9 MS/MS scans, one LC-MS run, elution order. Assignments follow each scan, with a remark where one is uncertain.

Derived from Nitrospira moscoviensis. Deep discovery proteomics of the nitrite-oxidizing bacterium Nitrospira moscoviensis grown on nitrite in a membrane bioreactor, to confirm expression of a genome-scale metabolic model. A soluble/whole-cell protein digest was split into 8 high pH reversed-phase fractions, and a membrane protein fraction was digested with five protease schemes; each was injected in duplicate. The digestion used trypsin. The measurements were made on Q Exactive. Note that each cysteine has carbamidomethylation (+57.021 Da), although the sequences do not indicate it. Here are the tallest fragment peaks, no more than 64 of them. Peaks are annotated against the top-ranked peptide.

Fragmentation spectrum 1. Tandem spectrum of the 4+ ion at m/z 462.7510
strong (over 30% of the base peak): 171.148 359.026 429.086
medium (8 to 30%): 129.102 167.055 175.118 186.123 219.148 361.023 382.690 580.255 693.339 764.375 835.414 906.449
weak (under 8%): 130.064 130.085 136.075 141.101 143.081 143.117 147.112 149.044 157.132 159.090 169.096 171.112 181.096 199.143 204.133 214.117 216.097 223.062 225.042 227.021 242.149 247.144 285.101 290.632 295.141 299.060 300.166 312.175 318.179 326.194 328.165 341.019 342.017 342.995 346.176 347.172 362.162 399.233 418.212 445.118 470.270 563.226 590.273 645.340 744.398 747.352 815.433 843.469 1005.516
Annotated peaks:
m/z 171.148: a2
m/z 764.375: y7
m/z 693.339: y6
m/z 906.449: y9
m/z 580.255: y5
m/z 835.414: y8
m/z 175.118: y1
m/z 382.690: y7++
m/z 347.172: y6++
m/z 199.143: b2
m/z 418.212: y8++
m/z 1005.516: y10
m/z 242.149: int VAA
m/z 214.117: int AAA
m/z 300.166: int GKN
m/z 843.469: b8
m/z 312.175: y2
m/z 328.165: int PTF-H2O
m/z 318.179: int FVA
m/z 747.352: y7-NH3
m/z 563.226: y5-NH3
m/z 346.176: int PTF
m/z 290.632: y5++
m/z 399.233: int VGKN
Call: VVGKNPTFVAAALNGN[Ammonia-loss]HR (40%); alternatively VVGKNPTFVAAALN[Ammonia-loss]GNHR (35%)

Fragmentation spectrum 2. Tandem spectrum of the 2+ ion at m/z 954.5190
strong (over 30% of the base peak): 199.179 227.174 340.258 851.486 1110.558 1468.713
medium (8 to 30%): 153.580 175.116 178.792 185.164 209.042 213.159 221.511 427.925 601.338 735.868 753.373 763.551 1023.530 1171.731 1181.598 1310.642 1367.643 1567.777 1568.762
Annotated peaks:
m/z 227.174: b2
m/z 1468.713: y15
m/z 340.258: b3
m/z 851.486: y8
m/z 1110.558: y11
m/z 199.179: a2
m/z 1367.643: y14
m/z 1181.598: y12
m/z 185.164: int IV-CO
m/z 1023.530: y10
m/z 213.159: int IV
m/z 1567.777: y16
m/z 1310.642: y13
m/z 601.338: y6
m/z 175.116: y1
Call: ILIVTGEASGDLHGANLAR with an M+1 precursor (99%)
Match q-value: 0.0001

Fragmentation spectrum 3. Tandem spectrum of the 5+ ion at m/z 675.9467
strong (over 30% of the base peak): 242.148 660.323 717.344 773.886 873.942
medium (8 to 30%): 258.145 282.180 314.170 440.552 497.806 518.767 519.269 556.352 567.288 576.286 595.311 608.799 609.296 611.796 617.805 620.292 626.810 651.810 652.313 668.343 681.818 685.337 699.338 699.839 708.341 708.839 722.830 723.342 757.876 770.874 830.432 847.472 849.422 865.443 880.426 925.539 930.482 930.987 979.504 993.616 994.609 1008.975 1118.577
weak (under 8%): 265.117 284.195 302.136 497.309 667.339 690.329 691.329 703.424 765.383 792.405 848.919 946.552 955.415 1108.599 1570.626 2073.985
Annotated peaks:
m/z 660.323: y11++
m/z 717.344: y12++
m/z 773.886: y13++
m/z 873.942: y15++
m/z 708.839: y12-NH3++
m/z 668.343: y5
m/z 519.269: b9++ 13C
m/z 617.805: b11-H2O++
m/z 830.432: y14++
m/z 708.341: b12++
m/z 518.767: b9++
m/z 930.987: y16++ 13C
m/z 699.839: b12-H2O++ 13C
m/z 699.338: b12-H2O++
m/z 757.876: b13++
m/z 652.313: y11-NH3++ 13C
m/z 930.482: y16++
m/z 880.426: y7
m/z 626.810: b11++
m/z 576.286: b10++
m/z 651.810: y11-NH3++
m/z 849.422: b15-NH3++
m/z 611.796: y10++
m/z 440.552: y11+++
m/z 265.117: int TY
m/z 848.919: b15-H2O++
Call: EVHKLDNLSDTYVISLINPADRPDENHLR with an M+2 precursor (90%)
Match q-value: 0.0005

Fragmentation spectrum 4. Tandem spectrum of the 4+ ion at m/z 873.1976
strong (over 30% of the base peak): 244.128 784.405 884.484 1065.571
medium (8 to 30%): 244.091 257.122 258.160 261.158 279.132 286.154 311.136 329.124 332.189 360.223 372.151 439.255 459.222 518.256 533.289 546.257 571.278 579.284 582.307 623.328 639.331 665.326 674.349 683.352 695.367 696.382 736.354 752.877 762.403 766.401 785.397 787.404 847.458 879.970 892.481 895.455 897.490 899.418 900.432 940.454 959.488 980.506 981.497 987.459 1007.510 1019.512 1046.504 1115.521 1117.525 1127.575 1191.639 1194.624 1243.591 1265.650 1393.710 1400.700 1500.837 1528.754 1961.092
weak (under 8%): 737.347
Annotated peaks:
m/z 1065.571: y11
m/z 784.405: y8
m/z 683.352: y7
m/z 980.506: y19++
m/z 1194.624: y12
m/z 1265.650: y13
m/z 258.160: a2
m/z 439.255: int PILD
m/z 959.488: b8
m/z 582.307: y6
m/z 459.222: int PPTY
m/z 533.289: y11++
m/z 897.490: y9
m/z 546.257: int PPTYS
m/z 1400.700: b12
m/z 1393.710: y14
m/z 1127.575: b10
m/z 1528.754: b13
m/z 766.401: y8-H2O
m/z 695.367: int PILDQQ
m/z 372.151: int DQQ
m/z 286.154: b2
m/z 329.124: int PAC
m/z 752.877: y15-NH3++
Call: WVKPPTYSPACLQPILDQQAEPALTTGAAAHR with an M+2 precursor (90%)
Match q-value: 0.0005

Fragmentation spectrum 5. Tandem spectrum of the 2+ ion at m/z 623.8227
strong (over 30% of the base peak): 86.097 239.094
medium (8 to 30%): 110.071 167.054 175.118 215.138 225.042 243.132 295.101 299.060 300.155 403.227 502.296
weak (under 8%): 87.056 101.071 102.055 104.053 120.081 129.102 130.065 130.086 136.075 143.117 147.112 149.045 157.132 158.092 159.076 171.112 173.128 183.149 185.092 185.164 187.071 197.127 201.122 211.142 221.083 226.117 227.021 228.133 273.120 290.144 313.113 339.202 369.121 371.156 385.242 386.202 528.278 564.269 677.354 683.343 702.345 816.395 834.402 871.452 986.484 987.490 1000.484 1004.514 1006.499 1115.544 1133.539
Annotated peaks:
m/z 86.097: imm. L/I
m/z 502.296: y4
m/z 215.138: a2
m/z 175.118: y1
m/z 243.132: b2
m/z 300.155: b3
m/z 403.227: y3
m/z 143.117: int GL-CO
m/z 1004.514: y8
m/z 702.345: y5-H2O
m/z 102.055: imm. E
m/z 171.112: int GL
m/z 290.144: y2
m/z 987.490: y8-NH3
m/z 834.402: y6
m/z 816.395: y6-H2O
m/z 158.092: y1-NH3
m/z 187.071: int EG
m/z 273.120: y2-NH3
m/z 87.056: imm. N
m/z 1115.544: y9-H2O
m/z 228.133: int LN
m/z 386.202: y3-NH3
m/z 1133.539: y9
m/z 159.076: int EG-CO
Call: IEGLNW[Dioxidation]VLDR (90%)
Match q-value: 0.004

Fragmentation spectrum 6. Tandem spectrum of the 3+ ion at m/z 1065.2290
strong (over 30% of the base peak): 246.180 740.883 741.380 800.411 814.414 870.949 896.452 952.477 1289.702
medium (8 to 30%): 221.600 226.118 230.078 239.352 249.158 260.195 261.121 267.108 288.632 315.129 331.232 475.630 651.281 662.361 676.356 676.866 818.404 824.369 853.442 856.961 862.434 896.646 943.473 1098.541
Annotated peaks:
m/z 1289.702: y12
m/z 814.414: b13++
m/z 870.949: b14++
m/z 952.477: b15++
m/z 741.380: b12++ 13C
m/z 800.411: b6-H2O
m/z 740.883: b12++
m/z 676.356: b11++
m/z 267.108: int HE
m/z 331.232: y3
m/z 818.404: b6
m/z 1098.541: b9-NH3
m/z 856.961: y15++
m/z 862.434: b14-NH3++
m/z 943.473: b15-H2O++
m/z 260.195: y2
m/z 261.121: int YP
Call: RFEEQKPISVHEFLYPLVQGYDSVALK with an M+1 precursor (90%)
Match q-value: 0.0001

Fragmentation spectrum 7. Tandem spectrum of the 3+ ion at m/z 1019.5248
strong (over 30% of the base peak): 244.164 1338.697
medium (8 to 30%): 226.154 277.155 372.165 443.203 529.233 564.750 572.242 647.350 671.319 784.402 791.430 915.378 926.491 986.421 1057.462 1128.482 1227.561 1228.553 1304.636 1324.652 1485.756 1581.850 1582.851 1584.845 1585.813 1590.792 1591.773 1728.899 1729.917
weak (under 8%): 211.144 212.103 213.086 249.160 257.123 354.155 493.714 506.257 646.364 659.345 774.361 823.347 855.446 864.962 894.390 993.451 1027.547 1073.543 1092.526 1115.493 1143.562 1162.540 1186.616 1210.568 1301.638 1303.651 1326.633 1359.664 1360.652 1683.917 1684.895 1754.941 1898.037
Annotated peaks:
m/z 244.164: y2
m/z 372.165: b3
m/z 1128.482: b11
m/z 1582.851: y14 13C
m/z 572.242: b5
m/z 1581.850: y14
m/z 226.154: y2-H2O
m/z 529.233: b10++
m/z 1729.917: y15 13C
m/z 1057.462: b10
m/z 443.203: b4
m/z 1728.899: y15
m/z 986.421: b9
m/z 915.378: b8
m/z 671.319: b6
m/z 1227.561: b12
m/z 564.750: b11++
m/z 1304.636: b24-NH3++
m/z 791.430: y14++
m/z 211.144: int PL
m/z 213.086: int DP
m/z 1326.633: b13
m/z 354.155: b3-H2O
m/z 493.714: b9++
m/z 864.962: y15++
Call: YAHAEVEDAAAVVFPVDDVFRPLIADPK with an M+2 precursor (90%)
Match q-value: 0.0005

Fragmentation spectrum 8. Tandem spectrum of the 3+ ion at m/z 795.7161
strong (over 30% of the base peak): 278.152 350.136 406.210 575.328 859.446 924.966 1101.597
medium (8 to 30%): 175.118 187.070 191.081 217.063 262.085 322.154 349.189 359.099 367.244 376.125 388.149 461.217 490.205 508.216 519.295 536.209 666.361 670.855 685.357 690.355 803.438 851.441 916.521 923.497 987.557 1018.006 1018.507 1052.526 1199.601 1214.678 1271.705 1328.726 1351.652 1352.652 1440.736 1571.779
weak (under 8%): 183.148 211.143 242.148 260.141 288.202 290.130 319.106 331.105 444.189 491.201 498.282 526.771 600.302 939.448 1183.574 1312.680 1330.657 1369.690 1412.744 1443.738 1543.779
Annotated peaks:
m/z 859.446: y16++
m/z 406.210: y4
m/z 924.966: y17++
m/z 350.136: b3
m/z 278.152: y2
m/z 536.209: b4
m/z 519.295: y5
m/z 1018.507: y18++ 13C
m/z 367.244: int PLR
m/z 666.361: y6
m/z 349.189: y3
m/z 923.497: y9
m/z 508.216: a4
m/z 1018.006: y18++
m/z 187.070: b2
m/z 1352.652: y13 13C
m/z 1351.652: y13
m/z 498.282: int MPLR
m/z 260.141: y2-H2O
m/z 242.148: int LGA
Call: ADYWMPLRPESDGSLFLGAMK with an M+1 precursor (99%)
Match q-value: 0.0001

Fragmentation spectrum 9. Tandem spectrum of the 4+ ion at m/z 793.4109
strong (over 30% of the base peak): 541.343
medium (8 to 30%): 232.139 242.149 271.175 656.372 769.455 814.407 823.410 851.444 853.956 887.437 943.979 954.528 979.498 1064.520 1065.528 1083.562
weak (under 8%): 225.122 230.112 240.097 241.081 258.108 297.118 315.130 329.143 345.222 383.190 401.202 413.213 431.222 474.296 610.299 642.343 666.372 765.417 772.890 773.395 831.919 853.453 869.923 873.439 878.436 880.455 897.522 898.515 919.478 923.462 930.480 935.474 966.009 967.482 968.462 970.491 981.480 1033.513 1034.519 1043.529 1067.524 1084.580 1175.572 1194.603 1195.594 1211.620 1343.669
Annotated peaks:
m/z 541.343: y5
m/z 887.437: b16++
m/z 954.528: y9
m/z 656.372: y6
m/z 769.455: y7
m/z 242.149: int QL
m/z 979.498: b18++
m/z 943.979: b17++
m/z 232.139: y2
m/z 1083.562: y10
m/z 823.410: b15++
m/z 814.407: b15-H2O++
m/z 271.175: y5++
m/z 258.108: int QE
m/z 878.436: b16-H2O++
m/z 345.222: y3
m/z 773.395: b14++ 13C
m/z 297.118: int QEG-H2O
m/z 1211.620: y11
m/z 315.130: int QEG
m/z 413.213: b4-H2O
m/z 772.890: b14++
m/z 935.474: b17-NH3++
m/z 431.222: b4
m/z 1043.529: b19++
m/z 897.522: y8
m/z 240.097: int QE-H2O
m/z 970.491: b18-H2O++
m/z 1194.603: y11-NH3
m/z 230.112: int TQ
m/z 329.143: int AQE
m/z 1034.519: b19-H2O++
Call: KSNTPALDEFGRDLTQLAQEGQLDPVIGR with an M+2 precursor (99%)
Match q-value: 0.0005